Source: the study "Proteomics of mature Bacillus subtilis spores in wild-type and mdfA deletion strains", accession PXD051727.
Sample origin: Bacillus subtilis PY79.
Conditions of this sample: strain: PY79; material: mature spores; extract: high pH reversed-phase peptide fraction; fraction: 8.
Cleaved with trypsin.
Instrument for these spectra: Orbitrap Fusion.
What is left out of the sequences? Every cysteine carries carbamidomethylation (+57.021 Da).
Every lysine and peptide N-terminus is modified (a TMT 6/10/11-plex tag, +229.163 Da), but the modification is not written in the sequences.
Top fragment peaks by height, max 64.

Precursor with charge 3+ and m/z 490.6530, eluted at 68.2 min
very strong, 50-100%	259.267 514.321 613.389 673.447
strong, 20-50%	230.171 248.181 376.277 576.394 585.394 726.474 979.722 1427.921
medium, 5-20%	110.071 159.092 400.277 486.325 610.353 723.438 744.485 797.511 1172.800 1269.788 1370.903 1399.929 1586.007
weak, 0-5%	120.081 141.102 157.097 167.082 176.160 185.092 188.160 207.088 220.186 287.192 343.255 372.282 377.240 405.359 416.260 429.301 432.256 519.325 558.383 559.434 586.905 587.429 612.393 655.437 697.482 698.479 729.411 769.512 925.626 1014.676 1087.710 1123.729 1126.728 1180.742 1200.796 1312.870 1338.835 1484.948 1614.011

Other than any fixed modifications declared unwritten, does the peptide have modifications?
No, none.

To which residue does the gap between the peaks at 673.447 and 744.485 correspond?
The step is 71.038; alanine (A) has residue mass 71.037 and matches it.

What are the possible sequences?
  GLNVIAPSLK - almost certain, 99%

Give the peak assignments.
{"y1 +K": 376.277, "y3 +SL": 576.394, "y4 +P": 673.447, "y5 +A": 744.485, "b1 +G": 287.192, "b2 +L": 400.277, "b3 +N": 514.321, "b4 +V": 613.389, "b5 +I": 726.474, "b6 +A": 797.511, "y3-H2O": 558.383, "y4-H2O": 655.437, "a2": 372.282, "a3": 486.325, "a4": 585.394, "a5": 698.479, "a6": 769.512, "int(PS-CO)": 157.097, "int(PS-H2O)": 167.082, "int(PS)": 185.092, "tag ion": 230.171}

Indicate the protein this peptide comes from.
Phospholipase YtpA (ytpA, O34705), residues 132 to 141.

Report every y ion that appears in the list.
y1, y3, y4 and y5.